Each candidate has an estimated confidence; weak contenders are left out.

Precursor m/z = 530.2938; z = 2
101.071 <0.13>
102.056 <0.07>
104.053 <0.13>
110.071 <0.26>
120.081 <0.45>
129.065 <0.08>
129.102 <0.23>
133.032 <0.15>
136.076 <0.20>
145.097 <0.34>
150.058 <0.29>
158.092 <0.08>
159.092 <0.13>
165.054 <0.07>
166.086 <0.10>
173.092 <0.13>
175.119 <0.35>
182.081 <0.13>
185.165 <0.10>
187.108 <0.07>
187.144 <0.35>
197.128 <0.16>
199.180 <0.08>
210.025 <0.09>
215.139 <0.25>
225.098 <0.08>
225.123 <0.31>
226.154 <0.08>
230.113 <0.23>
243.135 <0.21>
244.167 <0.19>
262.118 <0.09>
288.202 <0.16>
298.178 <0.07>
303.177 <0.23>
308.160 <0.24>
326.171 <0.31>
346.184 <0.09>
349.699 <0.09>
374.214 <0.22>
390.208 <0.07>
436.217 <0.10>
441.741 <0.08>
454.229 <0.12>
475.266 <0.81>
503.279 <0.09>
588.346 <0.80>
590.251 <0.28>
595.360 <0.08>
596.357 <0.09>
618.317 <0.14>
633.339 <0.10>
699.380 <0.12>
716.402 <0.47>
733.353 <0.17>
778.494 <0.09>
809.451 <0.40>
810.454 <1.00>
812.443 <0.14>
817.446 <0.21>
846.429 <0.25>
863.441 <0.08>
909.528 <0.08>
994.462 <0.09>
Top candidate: (fo)-ITTQITAGAR 0.85
Elemental formula: C44H78N14O16
Mass error: +1.0 ppm
Backbone bonds with an ion: 7 of 9
Observed mass: 1058.573 Da
Peak assignments:
  101.071 imm. Q
  158.092 y1-NH3
  175.119 y1
  215.139 a2
  225.123 b2-H2O
  230.113 int(TAG)
  243.135 b2
  303.177 y3
  326.171 b3-H2O
  349.699 y7-H2O^2
  374.214 y4
  454.229 b4-H2O
  475.266 y5
  588.346 y6
  699.380 y7-NH3
  716.402 y7
  817.446 y8

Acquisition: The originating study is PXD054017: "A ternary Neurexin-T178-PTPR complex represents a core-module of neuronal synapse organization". The study's record names Mus musculus and Rattus norvegicus. The digesting enzyme was trypsin.